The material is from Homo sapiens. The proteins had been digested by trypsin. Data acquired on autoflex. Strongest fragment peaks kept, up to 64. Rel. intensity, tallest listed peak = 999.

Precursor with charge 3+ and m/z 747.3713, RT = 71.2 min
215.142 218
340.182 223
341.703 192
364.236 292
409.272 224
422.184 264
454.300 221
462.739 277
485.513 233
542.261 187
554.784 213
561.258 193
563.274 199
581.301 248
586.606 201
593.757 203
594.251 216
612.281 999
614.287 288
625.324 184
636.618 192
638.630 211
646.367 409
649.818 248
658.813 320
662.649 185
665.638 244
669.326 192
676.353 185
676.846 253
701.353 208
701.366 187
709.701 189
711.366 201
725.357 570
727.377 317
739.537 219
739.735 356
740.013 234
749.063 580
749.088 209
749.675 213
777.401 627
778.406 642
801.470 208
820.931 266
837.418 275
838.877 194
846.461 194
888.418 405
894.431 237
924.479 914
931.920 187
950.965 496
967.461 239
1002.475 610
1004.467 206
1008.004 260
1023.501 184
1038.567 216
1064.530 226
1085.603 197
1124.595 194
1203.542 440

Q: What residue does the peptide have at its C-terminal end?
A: Lysine [K].

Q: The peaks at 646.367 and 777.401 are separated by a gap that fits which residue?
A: A difference of 131.034 is observed; it matches methionine (M), residue mass 131.040.

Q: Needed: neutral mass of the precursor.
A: The neutral mass is 2239.092 Da, from (m/z − 1.00728) × 3.

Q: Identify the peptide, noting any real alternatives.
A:
#1 LHIPGQMFISNNYIC[Carbamidomethyl]FASK, 99%

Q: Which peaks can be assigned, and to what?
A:
364.236  b3
462.739  b8(2+)
593.757  y10-NH3(2+)
612.281  y5
646.367  b6
649.818  y11-H2O(2+)
658.813  y11(2+)
676.846  b12(2+)
725.357  y6
777.401  b7
888.418  y7
924.479  b8
1002.475  y8
1124.595  b10
1203.542  y10

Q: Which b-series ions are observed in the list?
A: b3, b6, b7, b8, b10 and b12.